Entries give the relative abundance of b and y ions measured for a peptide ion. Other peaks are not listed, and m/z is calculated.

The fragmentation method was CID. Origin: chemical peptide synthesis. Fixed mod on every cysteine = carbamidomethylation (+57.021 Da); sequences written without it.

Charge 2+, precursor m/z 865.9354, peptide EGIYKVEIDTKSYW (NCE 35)
300.155 : 0.069 <b3>
368.160 : 0.179 <y2>
410.216 : 0.008 <b7++>
455.193 : 0.059 <y3>
463.219 : 0.068 <b4>
521.248 : 0.024 <y8++>
524.271 : 0.027 <b9++>
583.287 : 0.181 <y4>
591.314 : 0.110 <b5>
634.830 : 0.087 <y10++>
638.843 : 0.079 <b11++>
682.359 : 0.310 <b12++>
684.335 : 1.000 <y5>
690.382 : 0.497 <b6>
716.361 : 0.292 <y11++>
763.891 : 0.805 <b13++>
772.903 : 0.188 <y12++>
799.362 : 0.556 <y6>
801.414 : 0.619 <y13++>
819.425 : 0.391 <b7>
912.446 : 0.337 <y7>
932.509 : 0.475 <b8>
1041.489 : 0.656 <y8>
1047.536 : 0.820 <b9>
1140.557 : 0.636 <y9>
1148.583 : 0.328 <b10>
1268.652 : 0.204 <y10>
1276.678 : 0.375 <b11>
1363.710 : 0.168 <b12>
1431.715 : 0.085 <y11>
1526.774 : 0.052 <b13>
1544.800 : 0.006 <y12>

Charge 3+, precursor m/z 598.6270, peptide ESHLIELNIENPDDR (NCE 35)
175.119 : 0.012 <y1>
203.090 : 0.001 <y3++>
217.082 : 0.003 <b2>
234.116 : 0.002 <b4++>
251.616 : 0.136 <y4++>
290.146 : 0.075 <y2>
290.658 : 0.075 <b5++>
308.638 : 0.003 <y5++>
354.141 : 0.009 <b3>
373.159 : 0.079 <y6++>
405.173 : 0.037 <y3>
411.721 : 0.051 <b7++>
429.701 : 0.192 <y7++>
467.225 : 0.027 <b4>
468.743 : 0.375 <b8++>
486.723 : 0.077 <y8++>
502.226 : 0.789 <y4>
543.265 : 0.029 <y9++>
580.309 : 0.225 <b5>
589.806 : 0.252 <b10++>
607.786 : 0.024 <y10++>
616.269 : 0.961 <y5>
646.828 : 0.291 <b11++>
664.328 : 0.015 <y11++>
695.354 : 0.019 <b12++>
709.352 : 0.099 <b6>
720.870 : 0.009 <y12++>
745.311 : 1.000 <y6>
752.868 : 0.046 <b13++>
789.400 : 0.013 <y13++>
810.381 : 0.031 <b14++>
822.436 : 0.156 <b7>
832.916 : 0.031 <y14++>
858.395 : 0.154 <y7>
936.479 : 0.500 <b8>
972.438 : 0.037 <y8>
1049.563 : 0.129 <b9>
1085.522 : 0.001 <y9>
1178.605 : 0.053 <b10>
1214.565 : 0.001 <y10>
1292.648 : 0.019 <b11>

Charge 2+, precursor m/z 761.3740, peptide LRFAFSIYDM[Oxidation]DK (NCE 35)
262.140 : 0.073 <y2>
270.192 : 0.044 <b2>
400.678 : 0.029 <y6++>
409.175 : 0.417 <y3>
417.261 : 0.034 <b3>
418.245 : 0.019 <b7++>
444.194 : 0.017 <y7++>
488.298 : 0.086 <b4>
524.202 : 0.142 <y4>
553.247 : 0.015 <y9++>
557.290 : 0.025 <b9++>
626.781 : 0.094 <y10++>
635.366 : 0.216 <b5>
687.265 : 0.338 <y5>
688.321 : 0.135 <b11++>
704.832 : 0.101 <y11++>
722.398 : 0.168 <b6>
800.349 : 0.101 <y6>
835.482 : 0.448 <b7>
887.382 : 0.142 <y7>
998.546 : 0.400 <b8>
1034.450 : 0.082 <y8>
1105.487 : 0.046 <y9>
1113.573 : 1.000 <b9>
1252.555 : 0.124 <y10>
1260.608 : 0.129 <b10>
1375.635 : 0.234 <b11>

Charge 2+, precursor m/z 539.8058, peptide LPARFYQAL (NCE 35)
203.139 : 0.140 <y2>
211.144 : 0.018 <b2>
282.181 : 0.010 <b3>
293.179 : 0.002 <b5++>
331.198 : 0.043 <y3>
374.711 : 0.012 <b6++>
434.737 : 0.001 <y7++>
438.282 : 0.042 <b4>
438.740 : 0.346 <b7++>
474.259 : 1.000 <b8++>
483.264 : 0.512 <y8++>
494.261 : 0.022 <y4>
585.351 : 0.059 <b5>
641.329 : 0.017 <y5>
748.414 : 0.196 <b6>
797.430 : 0.024 <y6>
868.468 : 0.104 <y7>
876.473 : 0.440 <b7>
947.510 : 0.134 <b8>
965.520 : 0.063 <y8>

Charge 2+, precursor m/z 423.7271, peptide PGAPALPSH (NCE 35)
155.081 : 0.338 <b2>
156.077 : 0.394 <y1>
226.119 : 0.610 <b3>
227.126 : 0.107 <y4++>
243.109 : 0.039 <y2>
311.171 : 0.256 <y6++>
323.171 : 0.043 <b4>
340.162 : 0.563 <y3>
346.690 : 0.128 <y7++>
375.201 : 0.008 <y8++>
394.208 : 0.085 <b5>
453.246 : 0.081 <y4>
507.293 : 0.424 <b6>
524.283 : 0.072 <y5>
604.345 : 0.033 <b7>
621.336 : 1.000 <y6>
691.377 : 0.082 <b8>
692.373 : 0.132 <y7>
749.394 : 0.105 <y8>

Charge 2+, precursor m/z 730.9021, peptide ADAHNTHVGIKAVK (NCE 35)
246.181 : 0.015 <y2>
258.108 : 0.002 <b3>
317.218 : 0.051 <y3>
357.747 : 0.001 <y7++>
374.162 : 0.001 <b7++>
395.167 : 0.038 <b4>
423.696 : 0.001 <b8++>
426.277 : 0.002 <y8++>
445.313 : 0.048 <y4>
452.207 : 0.012 <b9++>
476.801 : 0.003 <y9++>
508.749 : 0.009 <b10++>
509.210 : 0.058 <b5>
533.822 : 0.011 <y10++>
558.397 : 0.012 <y5>
572.797 : 0.049 <b11++>
602.352 : 0.093 <y11++>
608.315 : 0.104 <b12++>
610.258 : 0.048 <b6>
615.419 : 0.114 <y6>
637.870 : 1.000 <y12++>
657.849 : 0.218 <b13++>
695.383 : 0.016 <y13++>
714.487 : 0.070 <y7>
747.317 : 0.038 <b7>
846.385 : 0.103 <b8>
851.546 : 0.067 <y8>
903.407 : 0.021 <b9>
952.594 : 0.075 <y9>
1016.491 : 0.091 <b10>
1066.637 : 0.119 <y10>
1144.586 : 0.049 <b11>
1203.696 : 0.005 <y11>
1215.623 : 0.007 <b12>
1314.691 : 0.018 <b13>

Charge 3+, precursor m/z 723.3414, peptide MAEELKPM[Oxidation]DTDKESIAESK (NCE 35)
203.085 : 0.003 <b2>
234.145 : 0.076 <y2>
274.158 : 0.006 <y5++>
332.127 : 0.043 <b3>
363.187 : 0.010 <y3>
382.195 : 0.013 <y7++>
400.205 : 0.012 <b7++>
434.225 : 0.039 <y4>
446.243 : 0.073 <y8++>
461.170 : 0.053 <b4>
531.236 : 0.013 <b9++>
547.309 : 0.029 <y5>
554.280 : 0.117 <y10++>
574.254 : 0.070 <b5>
581.760 : 0.017 <b10++>
634.341 : 0.090 <y6>
639.273 : 0.023 <b11++>
685.311 : 0.023 <y12++>
702.349 : 1.000 <b6>
733.838 : 0.072 <y13++>
763.383 : 0.089 <y7>
767.842 : 0.036 <b13++>
797.885 : 0.193 <y14++>
811.358 : 0.019 <b14++>
854.427 : 0.219 <y15++>
867.900 : 0.041 <b15++>
891.478 : 0.044 <y8>
903.418 : 0.022 <b16++>
918.948 : 0.151 <y16++>
946.437 : 0.014 <b8>
967.940 : 0.214 <b17++>
983.470 : 0.273 <y17++>
1006.505 : 0.024 <y9>
1011.456 : 0.054 <b18++>
1018.988 : 0.207 <y18++>
1061.464 : 0.057 <b9>
1107.553 : 0.012 <y10>
1162.512 : 0.012 <b10>
1222.580 : 0.013 <y11>
1277.539 : 0.043 <b11>
1466.668 : 0.021 <y13>
1534.676 : 0.004 <b13>
1734.792 : 0.001 <b15>

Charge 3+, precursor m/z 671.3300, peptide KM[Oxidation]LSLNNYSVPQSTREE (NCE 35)
195.114 : 0.006 <b3++>
238.631 : 0.006 <b4++>
276.138 : 0.016 <b2>
277.103 : 0.014 <y2>
295.173 : 0.022 <b5++>
311.146 : 0.080 <y5++>
352.194 : 0.002 <b6++>
375.175 : 0.015 <y6++>
389.222 : 0.011 <b3>
409.215 : 0.027 <b7++>
423.701 : 0.952 <y7++>
433.204 : 0.053 <y3>
473.235 : 0.062 <y8++>
476.254 : 0.020 <b4>
490.747 : 0.093 <b8++>
516.751 : 0.051 <y9++>
534.252 : 0.097 <y4>
534.263 : 0.097 <b9++>
583.797 : 0.452 <b10++>
589.338 : 0.073 <b5>
598.283 : 0.257 <y10++>
621.284 : 0.144 <y5>
632.324 : 0.056 <b11++>
655.305 : 0.083 <y11++>
696.353 : 0.044 <b12++>
703.381 : 0.015 <b6>
712.326 : 0.021 <y12++>
739.869 : 0.085 <b13++>
749.342 : 0.059 <y6>
790.393 : 0.057 <b14++>
812.384 : 0.062 <y14++>
817.424 : 0.034 <b7>
846.395 : 1.000 <y7>
868.443 : 0.296 <b15++>
868.926 : 0.296 <y15++>
932.965 : 0.461 <b16++>
942.444 : 0.072 <y16++>
945.464 : 0.051 <y8>
980.487 : 0.020 <b8>
1032.496 : 0.088 <y9>
1067.519 : 0.042 <b9>
1166.587 : 0.231 <b10>
1195.559 : 0.021 <y10>
1309.602 : 0.003 <y11>

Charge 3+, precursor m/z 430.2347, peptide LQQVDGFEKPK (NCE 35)
147.113 : 0.011 <y1>
186.634 : 0.006 <y3++>
242.150 : 0.337 <b2>
244.166 : 0.042 <y2>
251.155 : 0.005 <y4++>
324.689 : 0.040 <y5++>
370.208 : 0.056 <b3>
372.261 : 0.081 <y3>
460.248 : 0.120 <y8++>
469.277 : 0.026 <b4>
501.303 : 0.121 <y4>
523.269 : 0.007 <b9++>
524.277 : 1.000 <y9++>
571.796 : 0.031 <b10++>
584.304 : 0.073 <b5>
588.306 : 0.265 <y10++>
641.325 : 0.043 <b6>
648.372 : 0.020 <y5>
705.393 : 0.055 <y6>
788.394 : 0.007 <b7>
820.420 : 0.042 <y7>
917.436 : 0.004 <b8>
919.488 : 0.006 <y8>
1045.531 : 0.001 <b9>
1047.547 : 0.001 <y9>

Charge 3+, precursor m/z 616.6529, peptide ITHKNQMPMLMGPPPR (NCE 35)
175.119 : 0.013 <y1>
185.116 : 0.011 <y3++>
215.139 : 0.041 <b2>
262.153 : 0.046 <y5++>
272.172 : 0.022 <y2>
352.198 : 0.041 <b3>
369.224 : 0.074 <y3>
384.215 : 0.040 <y7++>
427.221 : 0.305 <b7++>
449.736 : 0.039 <y8++>
466.277 : 0.643 <y4>
480.293 : 0.067 <b4>
498.262 : 0.462 <y9++>
523.299 : 1.000 <y5>
541.268 : 0.318 <b9++>
563.782 : 0.117 <y10++>
594.336 : 0.302 <b5>
597.810 : 0.514 <b10++>
654.339 : 0.605 <y6>
663.330 : 0.955 <b11++>
684.833 : 0.046 <y12++>
691.841 : 0.963 <b12++>
722.394 : 0.103 <b6>
740.367 : 0.070 <b13++>
748.880 : 0.151 <y13++>
767.423 : 0.291 <y7>
788.893 : 0.046 <b14++>
817.410 : 0.144 <y14++>
837.420 : 0.023 <b15++>
853.435 : 0.300 <b7>
898.464 : 0.044 <y8>
950.488 : 0.014 <b8>
995.516 : 0.272 <y9>
1081.528 : 0.030 <b9>
1126.557 : 0.002 <y10>
1194.612 : 0.022 <b10>
1325.653 : 0.002 <b11>
1368.658 : 0.002 <y12>
1382.674 : 0.020 <b12>